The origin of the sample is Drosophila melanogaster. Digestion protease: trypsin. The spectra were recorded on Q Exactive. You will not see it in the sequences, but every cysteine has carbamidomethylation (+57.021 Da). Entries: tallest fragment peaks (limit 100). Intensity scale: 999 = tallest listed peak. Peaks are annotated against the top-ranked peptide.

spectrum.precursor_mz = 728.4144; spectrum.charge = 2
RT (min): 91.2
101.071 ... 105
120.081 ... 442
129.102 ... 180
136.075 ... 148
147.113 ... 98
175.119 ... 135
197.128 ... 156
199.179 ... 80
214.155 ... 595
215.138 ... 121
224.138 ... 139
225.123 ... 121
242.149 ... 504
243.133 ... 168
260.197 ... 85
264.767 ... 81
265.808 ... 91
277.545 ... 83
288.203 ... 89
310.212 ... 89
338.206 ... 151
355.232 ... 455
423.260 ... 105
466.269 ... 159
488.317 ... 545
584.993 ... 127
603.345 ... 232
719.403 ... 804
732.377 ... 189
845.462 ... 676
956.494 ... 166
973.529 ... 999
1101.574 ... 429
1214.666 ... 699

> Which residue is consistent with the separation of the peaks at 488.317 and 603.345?
The gap comes to 115.028. The residue that fits is aspartate (D), residue mass 115.027.

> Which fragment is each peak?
{"175.12": "y1 +R", "288.20": "y2 +L", "488.32": "y4 +SL", "603.35": "y5 +D", "732.38": "y6 +E", "845.46": "y7 +L", "973.53": "y8 +Q", "1101.57": "y9 +Q", "1214.67": "y10 +L", "242.15": "b2 +QL", "355.23": "b3 +L", "956.49": "y8-17", "224.14": "b2-18", "225.12": "b2-17", "338.21": "b3-17", "466.27": "b4-17", "101.07": "a1", "214.16": "a2", "719.40": "precursor-18^2", "215.14": "int LE-28", "243.13": "int LE"}

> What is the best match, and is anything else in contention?
QLLQQLEDSLLR
Confidence: confident, 99%